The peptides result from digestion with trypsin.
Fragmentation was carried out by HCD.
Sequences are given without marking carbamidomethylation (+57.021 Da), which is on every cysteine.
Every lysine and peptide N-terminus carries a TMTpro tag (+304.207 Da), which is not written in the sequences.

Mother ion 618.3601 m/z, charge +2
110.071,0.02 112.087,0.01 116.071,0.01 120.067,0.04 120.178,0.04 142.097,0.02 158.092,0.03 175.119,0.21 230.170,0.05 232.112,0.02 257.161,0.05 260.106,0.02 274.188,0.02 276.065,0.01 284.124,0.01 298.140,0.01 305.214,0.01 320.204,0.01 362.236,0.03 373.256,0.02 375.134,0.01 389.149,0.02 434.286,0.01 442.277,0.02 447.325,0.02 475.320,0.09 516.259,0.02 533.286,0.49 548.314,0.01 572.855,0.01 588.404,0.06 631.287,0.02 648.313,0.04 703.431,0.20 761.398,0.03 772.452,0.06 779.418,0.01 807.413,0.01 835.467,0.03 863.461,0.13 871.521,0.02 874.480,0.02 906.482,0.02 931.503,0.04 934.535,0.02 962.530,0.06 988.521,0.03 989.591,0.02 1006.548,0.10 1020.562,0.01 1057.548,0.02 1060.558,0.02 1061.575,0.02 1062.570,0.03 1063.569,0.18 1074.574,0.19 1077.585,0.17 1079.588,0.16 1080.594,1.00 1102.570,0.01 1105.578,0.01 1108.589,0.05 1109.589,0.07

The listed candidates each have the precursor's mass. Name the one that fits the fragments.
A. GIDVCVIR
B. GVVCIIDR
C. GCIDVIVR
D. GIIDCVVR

Answer: D
Count of matched b and y ions: 5 for A, 3 for B, 5 for C and 13 for D.

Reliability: high
Fragment matches: 112.087 -> imm R-NH3; 158.092 -> y1-NH3; 175.119 -> y1; 257.161 -> y2-NH3; 274.188 -> y2; 305.214 -> intact tag; 362.236 -> b1; 373.256 -> y3; 375.134 -> internal-DCV; 389.149 -> internal-IDC; 447.325 -> a2; 475.320 -> b2; 516.259 -> y4-NH3; 533.286 -> y4; 588.404 -> b3; 631.287 -> y5-NH3; 648.313 -> y5; 703.431 -> b4; 761.398 -> y6; 835.467 -> a5; 863.461 -> b5; 874.480 -> y7; 934.535 -> a6; 962.530 -> b6